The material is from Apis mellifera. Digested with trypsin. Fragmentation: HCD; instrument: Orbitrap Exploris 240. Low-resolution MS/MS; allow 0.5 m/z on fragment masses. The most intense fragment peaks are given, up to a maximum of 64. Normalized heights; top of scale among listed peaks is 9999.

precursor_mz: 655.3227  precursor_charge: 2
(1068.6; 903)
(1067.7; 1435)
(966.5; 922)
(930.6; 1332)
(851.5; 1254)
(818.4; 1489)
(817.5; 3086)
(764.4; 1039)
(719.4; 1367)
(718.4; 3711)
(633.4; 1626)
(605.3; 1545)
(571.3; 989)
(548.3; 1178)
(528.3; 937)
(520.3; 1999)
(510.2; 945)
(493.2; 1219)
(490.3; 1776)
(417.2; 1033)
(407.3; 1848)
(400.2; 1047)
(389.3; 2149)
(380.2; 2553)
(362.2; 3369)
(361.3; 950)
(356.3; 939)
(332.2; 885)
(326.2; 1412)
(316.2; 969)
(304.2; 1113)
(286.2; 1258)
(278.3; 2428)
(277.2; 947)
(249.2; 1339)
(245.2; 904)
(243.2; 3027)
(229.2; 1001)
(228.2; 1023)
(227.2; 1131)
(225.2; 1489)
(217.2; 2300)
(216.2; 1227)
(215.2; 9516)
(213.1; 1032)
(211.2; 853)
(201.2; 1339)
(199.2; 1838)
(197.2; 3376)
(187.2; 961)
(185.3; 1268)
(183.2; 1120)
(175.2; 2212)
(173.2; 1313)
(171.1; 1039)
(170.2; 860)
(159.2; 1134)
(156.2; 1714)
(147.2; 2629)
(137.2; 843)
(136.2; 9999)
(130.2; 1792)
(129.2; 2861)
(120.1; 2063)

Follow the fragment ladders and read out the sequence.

Precursor m/z = 655.3227, charge = 2+, neutral mass = 1308.631 Da.

From a start of water plus a proton (19.018), the y ions read from the C-terminal end:
y1 147.2: +128.2 = K/Q
y2 278.3: +131.1 = M
y3 407.3: +129.0 = E
y4 520.3: +113.0 = L/I
y5 633.4: +113.1 = L/I
y6 764.4: +131.0 = M
y7 851.5: +87.1 = S
y8 966.5: +115.0 = D
y9 1067.7: +101.2 = T
Delta (MH+ - last y): 241.9 = possibly E + L/I, or K/Q + N (order not shown)

From these steps alone: [gap 241.9]TDSMLLEM(K/Q). Each L may be isoleucine.

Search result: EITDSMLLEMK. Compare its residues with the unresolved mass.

The gap of 241.9 is EI, calculated 242.127.
The whole peptide comes to 1308.631 Da, against 1308.631 measured.

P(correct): 99%
Fragment matches: 129.2 y1-H2O+; 147.2 y1+; 215.2 a2+; 225.2 b2-H2O+; 243.2 b2+; 278.3 y2+; 316.2 a3+; 326.2 b3-H2O+; 389.3 y3-H2O+; 407.3 y3+; 520.3 y4+; 528.3 b5-H2O+; 633.4 y5+; 764.4 y6+; 851.5 y7+; 966.5 y8+; 1067.7 y9+; 1068.6 y9+ isotope